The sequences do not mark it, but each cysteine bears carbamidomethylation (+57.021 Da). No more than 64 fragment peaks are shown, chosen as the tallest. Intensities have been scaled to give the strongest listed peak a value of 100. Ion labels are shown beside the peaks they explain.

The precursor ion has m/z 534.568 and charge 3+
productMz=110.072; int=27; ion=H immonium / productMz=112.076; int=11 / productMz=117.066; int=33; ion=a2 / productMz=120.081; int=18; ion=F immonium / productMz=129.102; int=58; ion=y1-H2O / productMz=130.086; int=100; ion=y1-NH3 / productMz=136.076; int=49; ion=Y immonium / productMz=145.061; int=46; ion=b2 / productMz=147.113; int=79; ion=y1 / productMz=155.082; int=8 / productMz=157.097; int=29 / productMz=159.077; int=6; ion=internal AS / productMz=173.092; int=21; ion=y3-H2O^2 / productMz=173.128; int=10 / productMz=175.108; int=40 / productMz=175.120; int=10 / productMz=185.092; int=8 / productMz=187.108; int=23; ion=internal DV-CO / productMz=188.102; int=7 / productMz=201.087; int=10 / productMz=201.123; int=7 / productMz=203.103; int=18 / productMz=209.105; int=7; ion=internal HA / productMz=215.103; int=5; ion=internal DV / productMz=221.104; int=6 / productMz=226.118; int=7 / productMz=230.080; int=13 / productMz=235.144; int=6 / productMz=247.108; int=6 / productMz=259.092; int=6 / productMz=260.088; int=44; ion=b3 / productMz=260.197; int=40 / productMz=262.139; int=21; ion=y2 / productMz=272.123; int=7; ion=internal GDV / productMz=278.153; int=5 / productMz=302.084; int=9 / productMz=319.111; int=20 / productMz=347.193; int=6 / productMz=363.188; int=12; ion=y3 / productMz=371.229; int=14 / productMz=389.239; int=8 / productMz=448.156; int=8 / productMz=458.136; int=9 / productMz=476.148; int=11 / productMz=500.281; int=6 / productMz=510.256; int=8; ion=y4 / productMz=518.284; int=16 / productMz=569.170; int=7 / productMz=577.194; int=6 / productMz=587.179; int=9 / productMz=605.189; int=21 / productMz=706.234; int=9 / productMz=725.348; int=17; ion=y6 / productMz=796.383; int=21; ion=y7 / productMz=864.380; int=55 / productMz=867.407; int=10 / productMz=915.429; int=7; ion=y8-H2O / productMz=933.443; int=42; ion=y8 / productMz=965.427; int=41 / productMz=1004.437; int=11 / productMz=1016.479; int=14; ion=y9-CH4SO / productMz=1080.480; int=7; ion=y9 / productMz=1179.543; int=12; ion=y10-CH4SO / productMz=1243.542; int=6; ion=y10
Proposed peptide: SGDVYM(ox)HASQFTDK
Confidence: near certain
Could also be: none
Mods: oxidation on M6
Chemical formula: C68H100N18O25S
Calculated monoisotopic mass: 1600.6828 Da
Bond coverage: 11 of 13
Protein's organism: Spodoptera frugiperda
Measured neutral mass: 1600.682 Da
Residues whose order the peaks leave open: S1-G2, S9-Q10

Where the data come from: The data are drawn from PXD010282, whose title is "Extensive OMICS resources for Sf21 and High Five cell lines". The study covers Spodoptera frugiperda and Trichoplusia ni. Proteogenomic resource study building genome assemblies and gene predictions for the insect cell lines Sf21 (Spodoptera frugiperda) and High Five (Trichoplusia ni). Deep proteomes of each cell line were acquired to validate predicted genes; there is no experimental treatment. Recorded for this sample: strain: Sf21; material: cells; extract: tryptic peptides, high pH reversed-phase prefractionated; method: MaxQuant Andromeda peak list, HCD FTMS. Peptides were generated by digestion with trypsin. Processing: isotope clusters collapsed and converted to charge 1; other peaks left as measured.